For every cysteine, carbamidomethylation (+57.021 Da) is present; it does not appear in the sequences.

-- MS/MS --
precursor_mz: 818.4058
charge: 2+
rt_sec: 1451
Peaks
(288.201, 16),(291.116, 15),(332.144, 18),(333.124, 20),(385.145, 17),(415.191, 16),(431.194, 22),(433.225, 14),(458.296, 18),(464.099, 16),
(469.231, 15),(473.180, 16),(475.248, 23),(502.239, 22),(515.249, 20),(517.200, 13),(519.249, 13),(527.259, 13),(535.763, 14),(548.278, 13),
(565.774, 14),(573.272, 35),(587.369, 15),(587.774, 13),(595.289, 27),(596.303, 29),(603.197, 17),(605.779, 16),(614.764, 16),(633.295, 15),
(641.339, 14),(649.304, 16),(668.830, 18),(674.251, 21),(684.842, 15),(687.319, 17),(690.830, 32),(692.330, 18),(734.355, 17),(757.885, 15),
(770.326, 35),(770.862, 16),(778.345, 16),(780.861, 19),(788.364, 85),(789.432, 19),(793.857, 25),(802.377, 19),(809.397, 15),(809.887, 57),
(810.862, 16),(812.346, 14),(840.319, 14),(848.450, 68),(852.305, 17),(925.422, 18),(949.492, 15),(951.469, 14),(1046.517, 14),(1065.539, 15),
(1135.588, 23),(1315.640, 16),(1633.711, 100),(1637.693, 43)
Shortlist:
* AVEMAANTPGVCFIR (confidence 99%)
Calculated monoisotopic mass: 1634.7909 Da
Precursor mass error: +3.8 ppm
Matched intensity: 31%
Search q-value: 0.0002
Residues the ladder does not order: A1-E3, P9-F13, I14-R15
Ion assignments:
m/z 288.201: y2+
m/z 848.450: y7+
m/z 949.492: y8+
m/z 475.248: y8++
m/z 668.830: y12++
m/z 431.194: b4+
m/z 502.239: b5+
m/z 573.272: b6+
m/z 687.319: b7+
m/z 788.364: b8+
m/z 734.355: y6-NH3+
m/z 1046.517: y9-NH3+
m/z 925.422: b10-NH3+
m/z 809.397: prec-H2O++
m/z 809.887: prec-NH3++

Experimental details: Proteolysis: trypsin. Run on timsTOF Pro.